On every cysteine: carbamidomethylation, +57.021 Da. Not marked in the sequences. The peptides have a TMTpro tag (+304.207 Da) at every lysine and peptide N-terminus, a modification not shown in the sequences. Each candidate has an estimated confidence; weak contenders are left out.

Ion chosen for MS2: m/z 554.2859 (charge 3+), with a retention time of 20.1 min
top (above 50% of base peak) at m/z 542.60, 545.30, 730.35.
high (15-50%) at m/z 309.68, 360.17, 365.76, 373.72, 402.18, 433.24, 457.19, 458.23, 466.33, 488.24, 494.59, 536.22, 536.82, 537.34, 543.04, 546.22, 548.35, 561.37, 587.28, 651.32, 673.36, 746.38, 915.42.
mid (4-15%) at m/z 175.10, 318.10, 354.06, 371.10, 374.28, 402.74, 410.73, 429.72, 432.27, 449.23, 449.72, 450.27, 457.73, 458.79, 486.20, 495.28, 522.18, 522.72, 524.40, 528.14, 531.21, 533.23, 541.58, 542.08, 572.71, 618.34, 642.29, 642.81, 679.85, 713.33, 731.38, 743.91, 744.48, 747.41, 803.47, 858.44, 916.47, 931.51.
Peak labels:
175.10	y1
360.17	y3
365.76	y7++
429.72	y8++
433.24	b1
457.19	b6-H2O++
458.23	y9++
466.33	b6++
488.24	y4
494.59	b7++
522.18	y10++
528.14	y5-NH3
533.23	a2
545.30	y5
546.22	y5 M+1
548.35	parent-H2O+++
561.37	b2
587.28	b9++
618.34	b3
642.29	b10-H2O++
651.32	b10++
673.36	y6
679.85	b11++
713.33	y7-NH3
730.35	y7
731.38	y7 M+1
743.91	b12++
746.38	b4
747.41	b4 M+1
803.47	b5
858.44	y8
915.42	y9
916.47	y9 M+1
931.51	b6
Proposed sequence: QQGQGQGQGQGQR (0.99)
Elemental formula: C59[13C]7H110N24[15N]2O24
Bonds covered: 12 of 12
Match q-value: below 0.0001
Protein: Transcription accessory protein (S1 RNA-binding domain) (KY5_7113c, A0A291QKA3)
Observed mass: 1659.836 Da
Order not shown by the fragments: none

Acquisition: Material from Streptomyces formicae was analysed. Digestion of the proteins employed trypsin. Fragment spectra were generated by CID and measured on Orbitrap Eclipse. Fragment tolerance: 0.5 m/z.